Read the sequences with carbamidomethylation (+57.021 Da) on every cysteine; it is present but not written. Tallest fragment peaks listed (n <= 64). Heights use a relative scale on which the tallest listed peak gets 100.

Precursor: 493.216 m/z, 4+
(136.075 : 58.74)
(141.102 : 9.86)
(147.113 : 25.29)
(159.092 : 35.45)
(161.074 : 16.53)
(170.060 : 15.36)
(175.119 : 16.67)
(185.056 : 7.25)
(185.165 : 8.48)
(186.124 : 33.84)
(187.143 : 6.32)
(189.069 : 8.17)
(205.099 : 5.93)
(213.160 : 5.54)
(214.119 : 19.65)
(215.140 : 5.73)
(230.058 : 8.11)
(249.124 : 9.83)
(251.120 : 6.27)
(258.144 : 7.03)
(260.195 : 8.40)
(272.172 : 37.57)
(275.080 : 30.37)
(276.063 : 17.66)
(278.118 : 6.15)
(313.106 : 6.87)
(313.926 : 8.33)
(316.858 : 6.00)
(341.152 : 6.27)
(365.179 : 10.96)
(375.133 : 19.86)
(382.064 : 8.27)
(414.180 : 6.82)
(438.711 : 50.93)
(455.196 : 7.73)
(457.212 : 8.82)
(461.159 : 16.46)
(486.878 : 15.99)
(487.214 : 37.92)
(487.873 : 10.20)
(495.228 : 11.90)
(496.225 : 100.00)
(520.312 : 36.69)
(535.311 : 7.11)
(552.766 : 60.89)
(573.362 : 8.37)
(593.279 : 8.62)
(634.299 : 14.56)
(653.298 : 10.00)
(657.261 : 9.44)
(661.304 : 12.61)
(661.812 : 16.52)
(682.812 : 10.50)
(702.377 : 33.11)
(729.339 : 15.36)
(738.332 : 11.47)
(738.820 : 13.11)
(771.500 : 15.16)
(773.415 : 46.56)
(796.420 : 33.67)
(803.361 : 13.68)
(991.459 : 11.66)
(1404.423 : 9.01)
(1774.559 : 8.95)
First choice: NCWQNYLDFHRCEK
Assignment confidence: 99%
Mods: only the fixed ones | Formula: C85H120N26O25S2 | Bonds covered: 8 of 13 | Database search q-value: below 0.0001 | From protein: Cytochrome c oxidase subunit 6B1 (Cox6b1, P56391) | Residues: 29-42 | Species: Mus musculus | Precursor neutral mass: 1968.835 Da | Stretches of unproven order: N1-C2, Q4-N5, H10-E13
What each peak is:
(136.075 : 58.74) imm. Y
(141.102 : 9.86) none
(147.113 : 25.29) y1
(159.092 : 35.45) imm. W
(161.074 : 16.53) none
(170.060 : 15.36) none
(175.119 : 16.67) none
(185.056 : 7.25) none
(185.165 : 8.48) none
(186.124 : 33.84) none
(187.143 : 6.32) none
(189.069 : 8.17) none
(205.099 : 5.93) none
(213.160 : 5.54) none
(214.119 : 19.65) none
(215.140 : 5.73) none
(230.058 : 8.11) none
(249.124 : 9.83) none
(251.120 : 6.27) none
(258.144 : 7.03) y2-H2O
(260.195 : 8.40) none
(272.172 : 37.57) none
(275.080 : 30.37) b2
(276.063 : 17.66) none
(278.118 : 6.15) none
(313.106 : 6.87) none
(313.926 : 8.33) none
(316.858 : 6.00) none
(341.152 : 6.27) none
(365.179 : 10.96) y5^2
(375.133 : 19.86) none
(382.064 : 8.27) none
(414.180 : 6.82) none
(438.711 : 50.93) y6^2
(455.196 : 7.73) none
(457.212 : 8.82) none
(461.159 : 16.46) b3
(486.878 : 15.99) none
(487.214 : 37.92) none
(487.873 : 10.20) none
(495.228 : 11.90) none
(496.225 : 100.00) y7^2
(520.312 : 36.69) none
(535.311 : 7.11) none
(552.766 : 60.89) y8^2
(573.362 : 8.37) none
(593.279 : 8.62) none
(634.299 : 14.56) y9^2
(653.298 : 10.00) none
(657.261 : 9.44) none
(661.304 : 12.61) none
(661.812 : 16.52) none
(682.812 : 10.50) y10-NH3^2
(702.377 : 33.11) none
(729.339 : 15.36) none
(738.332 : 11.47) none
(738.820 : 13.11) none
(771.500 : 15.16) none
(773.415 : 46.56) none
(796.420 : 33.67) none
(803.361 : 13.68) none
(991.459 : 11.66) none
(1404.423 : 9.01) none
(1774.559 : 8.95) none

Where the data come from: The sample was taken from Mus musculus. The sample: material: retina; genotype: wild type; health: healthy; time: postnatal day 38; setting: dark rearing to postnatal day 28, then cyclic light rearing for 9 days; sex: female. Enzymatic digestion was performed using trypsin. Instrument: Q Exactive, HCD.